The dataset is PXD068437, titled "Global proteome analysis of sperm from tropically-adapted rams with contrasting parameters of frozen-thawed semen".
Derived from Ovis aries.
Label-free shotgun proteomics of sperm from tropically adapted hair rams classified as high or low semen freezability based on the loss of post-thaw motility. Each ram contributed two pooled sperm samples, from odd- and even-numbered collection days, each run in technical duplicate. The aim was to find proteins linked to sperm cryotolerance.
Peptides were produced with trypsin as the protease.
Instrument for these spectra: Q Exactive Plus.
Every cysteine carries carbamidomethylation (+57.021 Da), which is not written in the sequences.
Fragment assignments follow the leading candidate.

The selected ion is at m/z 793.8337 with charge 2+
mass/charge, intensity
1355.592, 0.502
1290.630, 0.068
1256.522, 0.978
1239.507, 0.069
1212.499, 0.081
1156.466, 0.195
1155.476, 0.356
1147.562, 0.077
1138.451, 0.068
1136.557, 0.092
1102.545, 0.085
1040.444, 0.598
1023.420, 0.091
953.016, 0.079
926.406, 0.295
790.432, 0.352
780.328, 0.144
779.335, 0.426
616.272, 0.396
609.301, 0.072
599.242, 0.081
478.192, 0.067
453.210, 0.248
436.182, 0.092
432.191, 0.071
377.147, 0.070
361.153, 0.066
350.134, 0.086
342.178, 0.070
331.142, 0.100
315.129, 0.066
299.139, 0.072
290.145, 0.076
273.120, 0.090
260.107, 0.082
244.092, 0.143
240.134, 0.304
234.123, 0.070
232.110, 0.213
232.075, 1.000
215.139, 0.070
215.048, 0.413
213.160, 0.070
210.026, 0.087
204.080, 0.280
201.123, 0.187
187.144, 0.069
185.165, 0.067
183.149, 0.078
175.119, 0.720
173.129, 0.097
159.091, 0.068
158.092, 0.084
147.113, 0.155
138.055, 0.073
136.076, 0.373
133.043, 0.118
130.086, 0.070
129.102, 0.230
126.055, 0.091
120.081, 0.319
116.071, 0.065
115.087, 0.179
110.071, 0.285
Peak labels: 175.119 y1 +R, 290.145 y2 +D, 453.210 y3 +Y, 616.272 y4 +Y, 779.335 y5 +Y, 926.406 y6 +F, 1040.444 y7 +N, 1155.476 y8 +D, 1256.522 y9 +T, 1355.592 y10 +V, 232.075 b2 +AC, 331.142 b3 +V, 432.191 b4 +T, 158.092 y1-NH3, 273.120 y2-NH3, 436.182 y3-NH3, 599.242 y4-NH3, 1023.420 y7-NH3, 1138.451 y8-NH3, 1239.507 y9-NH3, 204.080 a2, 173.129 internal VT-CO, 201.123 internal VT, 232.110 internal CV-CO, 260.107 internal CV, 361.153 internal CVT, 377.147 internal DNF, 478.192 internal TDNF, 120.081 immonium F, 133.043 immonium C(cam), 136.076 immonium Y
Assignment: ACVTDNFYYYDR (99%)
Modified residues: only the fixed ones
Elemental formula: C71H95N17O23S
Monoisotopic mass: 1585.6507 Da
Cleavages seen: 10 of 11
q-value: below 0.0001
Order not fixed by the main ion series: A1-C2